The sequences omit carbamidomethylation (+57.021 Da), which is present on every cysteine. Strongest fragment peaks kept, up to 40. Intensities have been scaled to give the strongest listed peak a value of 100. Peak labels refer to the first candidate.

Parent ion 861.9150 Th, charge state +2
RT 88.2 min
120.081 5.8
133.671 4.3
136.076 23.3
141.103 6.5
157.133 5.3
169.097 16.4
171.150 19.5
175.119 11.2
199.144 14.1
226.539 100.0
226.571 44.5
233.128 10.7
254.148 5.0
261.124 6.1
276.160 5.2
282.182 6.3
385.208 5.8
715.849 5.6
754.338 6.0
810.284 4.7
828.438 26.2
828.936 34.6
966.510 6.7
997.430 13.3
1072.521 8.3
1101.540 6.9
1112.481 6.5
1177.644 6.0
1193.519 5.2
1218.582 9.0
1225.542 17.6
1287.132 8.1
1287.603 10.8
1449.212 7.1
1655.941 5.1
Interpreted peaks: y2 +EK (276.160) | y6 (754.338) | y8 +GW (997.430) | y10 +LD (1225.542) | b2 +VV (199.144) | b4 +EG (385.208) | a2 (171.150) | imm F (120.081)
Putative peptide: VVEGILDGWDDTFEK [probable, 90%]
Calculated monoisotopic mass: 1721.8148 Da; Mass error: +0.4 ppm; Explained intensity: 18%; Bond coverage: 6 of 14; Protein: Purine nucleoside permease (FOMPIDRAFT_1033525, S8DRZ9); Position in protein: 325-339; Neutral mass: 1721.815 Da; Residues whose order the peaks leave open: E3-G4, L6-D7, G8-W9, D10-F13, E14-K15

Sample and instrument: Organism(s): Fomitopsis pinicola. Proteolysis was carried out with trypsin. Instrument = Orbitrap Exploris 480.